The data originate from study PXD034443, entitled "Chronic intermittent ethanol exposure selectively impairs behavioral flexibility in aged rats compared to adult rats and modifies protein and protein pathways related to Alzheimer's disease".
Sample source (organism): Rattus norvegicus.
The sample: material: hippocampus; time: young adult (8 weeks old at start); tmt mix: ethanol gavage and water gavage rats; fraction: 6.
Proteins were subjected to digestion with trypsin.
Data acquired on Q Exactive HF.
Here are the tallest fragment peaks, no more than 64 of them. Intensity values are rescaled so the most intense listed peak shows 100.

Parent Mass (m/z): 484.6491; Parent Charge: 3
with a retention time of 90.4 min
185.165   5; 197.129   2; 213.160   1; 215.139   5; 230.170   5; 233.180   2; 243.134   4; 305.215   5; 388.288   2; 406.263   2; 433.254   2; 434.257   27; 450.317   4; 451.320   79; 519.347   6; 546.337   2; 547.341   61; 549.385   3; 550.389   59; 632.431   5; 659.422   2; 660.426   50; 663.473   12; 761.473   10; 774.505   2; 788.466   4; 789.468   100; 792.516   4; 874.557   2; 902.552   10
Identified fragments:
451.320: y1
550.389: y2
663.473: y3
792.516: y4
434.257: b1
547.341: b2
660.426: b3
789.468: b4
902.552: b5
774.505: y4-H2O
406.263: a1
519.347: a2
632.431: a3
761.473: a4
874.557: a5
185.165: int(IV-CO)
213.160: int(IV)
215.139: int(LE-CO)
243.134: int(LE)
305.215: whole tag
Candidate sequences:
#1 [TMTpro]-ELLEIVK[TMTpro] | 99%
Chemical formula: C55[13C]14H120N10[15N]4O18
Error: -0.1 ppm
Bonds covered: 6 of 6
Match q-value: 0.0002